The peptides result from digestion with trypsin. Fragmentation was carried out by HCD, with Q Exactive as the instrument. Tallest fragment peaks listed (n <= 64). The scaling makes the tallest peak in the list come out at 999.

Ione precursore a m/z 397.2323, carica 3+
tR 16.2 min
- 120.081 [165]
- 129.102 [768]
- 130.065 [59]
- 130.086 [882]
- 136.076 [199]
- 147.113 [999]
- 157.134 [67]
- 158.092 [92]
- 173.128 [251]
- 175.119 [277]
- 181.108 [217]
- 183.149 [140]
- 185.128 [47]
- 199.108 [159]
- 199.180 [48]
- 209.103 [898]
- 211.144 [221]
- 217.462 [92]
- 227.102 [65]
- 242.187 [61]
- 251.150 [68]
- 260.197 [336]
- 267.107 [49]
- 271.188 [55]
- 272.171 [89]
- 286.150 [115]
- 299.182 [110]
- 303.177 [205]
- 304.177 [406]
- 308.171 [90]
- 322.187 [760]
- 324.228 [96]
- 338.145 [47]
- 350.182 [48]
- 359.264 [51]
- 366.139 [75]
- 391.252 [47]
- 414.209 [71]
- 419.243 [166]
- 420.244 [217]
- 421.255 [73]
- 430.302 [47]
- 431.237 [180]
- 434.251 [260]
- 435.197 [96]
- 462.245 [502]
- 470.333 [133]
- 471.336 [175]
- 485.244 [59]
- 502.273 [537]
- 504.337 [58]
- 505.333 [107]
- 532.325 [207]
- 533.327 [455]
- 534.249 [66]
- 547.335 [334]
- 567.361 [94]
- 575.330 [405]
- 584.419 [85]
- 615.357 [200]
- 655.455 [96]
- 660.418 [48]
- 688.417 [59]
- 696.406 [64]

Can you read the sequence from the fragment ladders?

A neutral mass of 1188.675 Da follows from the precursor at m/z 397.2323 with charge 3+.

y series, read from the C-terminus, beginning at water plus a proton (19.018):
y1 175.119: +156.101 = R
y2 303.177: +128.058 = Q
y3 431.237: +128.060 = Q
y4 502.273: +71.036 = A
y5 615.357: +113.084 = L/I
How far from the last y ion to MH+? 574.33 = a gap of unknown composition

Take a proton (1.007) as the start and read the b series from the N-terminus:
b ion 299.182: +298.175 = a gap of unknown composition
b ion 462.245: +163.063 = Y
b ion 575.330: +113.085 = L/I
b ion 688.417: +113.087 = L/I

Reading, N- to C-terminus: {298.175}YLLAQQR (unresolved stretches are given as masses). Leu and Ile weigh the same, so both are written L.

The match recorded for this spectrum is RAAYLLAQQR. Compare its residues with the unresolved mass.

RAA accounts for the 298.175 gap (calc. 298.175).
The peptide's calculated mass is 1188.673 Da.

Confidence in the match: firm, 99%
Identified fragments:
imm. Y 136.08
y1-NH3 158.09
y1 175.12
a3 271.19
y2-NH3 286.15
b3 299.18
y2 303.18
y3-NH3 414.21
y3 431.24
a4 434.25
b4 462.25
y4-NH3 485.24
y4 502.27
a5 547.34
b5 575.33
y5 615.36
a6 660.42
b6 688.42
Further peaks fit a co-eluting peptide: HAIPIIK/2 at m/z 396.26, with y1 147.11, b2 209.10, y2 260.20, b3 322.19, b4 419.24, y4 470.33, b5 532.33